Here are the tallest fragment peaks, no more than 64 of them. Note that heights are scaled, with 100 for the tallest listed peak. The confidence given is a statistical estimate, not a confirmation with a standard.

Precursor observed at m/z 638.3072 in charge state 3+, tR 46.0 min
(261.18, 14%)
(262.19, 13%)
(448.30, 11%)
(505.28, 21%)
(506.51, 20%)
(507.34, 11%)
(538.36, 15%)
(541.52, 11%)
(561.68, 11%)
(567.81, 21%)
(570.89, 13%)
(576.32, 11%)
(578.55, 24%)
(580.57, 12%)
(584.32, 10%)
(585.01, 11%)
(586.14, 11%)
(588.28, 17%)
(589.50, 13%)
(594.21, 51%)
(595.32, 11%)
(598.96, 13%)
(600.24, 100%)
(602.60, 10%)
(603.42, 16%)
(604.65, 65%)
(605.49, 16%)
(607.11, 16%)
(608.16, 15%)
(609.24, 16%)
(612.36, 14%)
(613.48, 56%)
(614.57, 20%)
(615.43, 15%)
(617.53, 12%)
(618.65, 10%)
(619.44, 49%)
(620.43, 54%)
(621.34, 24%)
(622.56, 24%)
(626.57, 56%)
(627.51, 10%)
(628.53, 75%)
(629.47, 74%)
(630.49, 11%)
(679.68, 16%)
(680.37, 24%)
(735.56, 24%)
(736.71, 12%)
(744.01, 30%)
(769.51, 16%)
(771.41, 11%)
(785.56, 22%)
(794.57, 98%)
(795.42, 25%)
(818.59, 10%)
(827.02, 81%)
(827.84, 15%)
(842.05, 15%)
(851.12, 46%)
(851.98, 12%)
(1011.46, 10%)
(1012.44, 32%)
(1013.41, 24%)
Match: DPLTQMAEEKKEHDNK
Conf.: 99%
Runners-up: none found
Mods: none
Theoretical neutral mass: 1911.8996 Da
Bonds covered: 6 of 15
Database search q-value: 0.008
Measured neutral mass: 1911.900 Da
Stretches of unproven order: Q5-H13, N15-K16
Fragment assignments: 261.18 y2; 744.01 y12^2; 794.57 y13^2; 851.12 y14^2; 600.24 y15^3; 769.51 b13^2; 827.02 b14^2

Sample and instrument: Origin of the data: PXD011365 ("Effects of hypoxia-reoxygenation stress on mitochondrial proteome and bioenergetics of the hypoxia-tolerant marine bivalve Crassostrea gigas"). Sampled organism(s): Magallana gigas. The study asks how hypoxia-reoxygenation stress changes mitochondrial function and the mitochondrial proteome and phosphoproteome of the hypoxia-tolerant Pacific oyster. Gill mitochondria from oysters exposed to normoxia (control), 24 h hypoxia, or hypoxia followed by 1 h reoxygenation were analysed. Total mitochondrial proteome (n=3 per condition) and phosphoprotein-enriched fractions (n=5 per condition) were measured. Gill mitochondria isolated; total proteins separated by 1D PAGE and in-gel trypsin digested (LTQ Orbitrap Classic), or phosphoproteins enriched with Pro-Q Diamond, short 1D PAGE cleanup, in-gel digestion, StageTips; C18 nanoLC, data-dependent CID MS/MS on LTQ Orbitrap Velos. Sample conditions: material: gill mitochondria; extract: phosphoprotein-enriched mitochondrial proteins. Peptides were produced with trypsin as the protease. MS/MS fragmentation: CID. Expect fragment mass errors of up to 0.5 m/z.